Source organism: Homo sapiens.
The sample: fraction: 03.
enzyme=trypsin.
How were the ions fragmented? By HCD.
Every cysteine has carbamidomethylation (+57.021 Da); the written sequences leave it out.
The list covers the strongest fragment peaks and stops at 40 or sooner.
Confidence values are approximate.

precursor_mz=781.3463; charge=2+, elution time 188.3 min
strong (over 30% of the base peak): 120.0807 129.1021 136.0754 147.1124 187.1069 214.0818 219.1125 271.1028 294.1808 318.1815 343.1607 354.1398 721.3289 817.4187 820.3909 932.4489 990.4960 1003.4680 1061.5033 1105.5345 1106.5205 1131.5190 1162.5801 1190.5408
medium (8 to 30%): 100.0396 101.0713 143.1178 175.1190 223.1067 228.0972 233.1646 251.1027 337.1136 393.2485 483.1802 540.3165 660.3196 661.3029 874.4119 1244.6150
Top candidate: (ac)-GNGTEEDYNFVFK
Confidence: 99%
Formula: C70H96N16O25; Monoisotopic mass: 1560.6733 Da; Precursor mass error: +3.1 ppm; Intensity explained: 45%; Protein match: Ras-related protein Rab-25 (RAB25, P57735); Taxon: Homo sapiens; Neutral mass: 1560.678 Da
Assignments:
294.1808,y2
120.0807,F immonium
271.1028,b3
1190.5408,y9
214.0818,b2
354.1398,b4-H2O
147.1124,y1
932.4489,y7
129.1021,y1-H2O
136.0754,Y immonium
817.4187,y6
540.3165,y4
483.1802,b5-H2O
100.0396,b1
393.2485,y3